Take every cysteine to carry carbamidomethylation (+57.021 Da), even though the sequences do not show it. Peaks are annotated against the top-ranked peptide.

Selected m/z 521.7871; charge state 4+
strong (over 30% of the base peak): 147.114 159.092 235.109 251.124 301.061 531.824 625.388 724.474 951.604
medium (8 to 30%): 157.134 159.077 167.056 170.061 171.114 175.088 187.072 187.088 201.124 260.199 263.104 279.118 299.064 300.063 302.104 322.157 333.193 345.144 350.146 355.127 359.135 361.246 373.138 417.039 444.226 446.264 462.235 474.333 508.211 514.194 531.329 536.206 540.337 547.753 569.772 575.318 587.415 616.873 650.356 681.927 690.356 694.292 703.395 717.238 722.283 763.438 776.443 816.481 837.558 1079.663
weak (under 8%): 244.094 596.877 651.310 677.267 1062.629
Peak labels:
- 159.09: imm. W
- 625.39: y11++
- 147.11: y1+
- 724.47: y6+
- 531.82: y9-NH3++
- 951.60: y8+
- 187.07: b2+
- 171.11: int. LG
- 536.21: b5+
- 531.33: y9-H2O++
- 345.14: a4+
- 722.28: b6+
- 159.08: a2+
- 361.25: y3+
- 260.20: y2+
- 587.42: y5+
- 373.14: b4+
- 681.93: y12++
- 474.33: y4+
- 1079.66: y9+
- 694.29: a6+
- 837.56: y7+
- 540.34: y9++
- 616.87: y11-NH3++
- 355.13: b4-H2O+
- 1062.63: y9-NH3+
- 596.88: y10++
- 244.09: b3+
Best candidate: ADGEYWLGLQNLHLLTLK
Reliability: 0.99
Alternatives: nothing close
Theoretical neutral mass: 2083.1102 Da; Mass error: +4.3 ppm; Intensity explained: 51%; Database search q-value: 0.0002; Protein: Microfibril-associated glycoprotein 4 (MFAP4, A0A3Q2HNH0); Location: 122-139; Taxon: Equus caballus; Neutral mass: 2083.119 Da

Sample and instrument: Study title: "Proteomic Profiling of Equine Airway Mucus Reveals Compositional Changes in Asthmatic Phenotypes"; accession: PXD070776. This sample is of Equus caballus origin. The sample: material: airway mucus from bronchoalveolar lavage fluid; extract: Alcian Blue precipitated mucus pellet, FASP tryptic digest. Enzymatic digestion was performed using trypsin. Instrument: Q Exactive HF; fragmentation: HCD.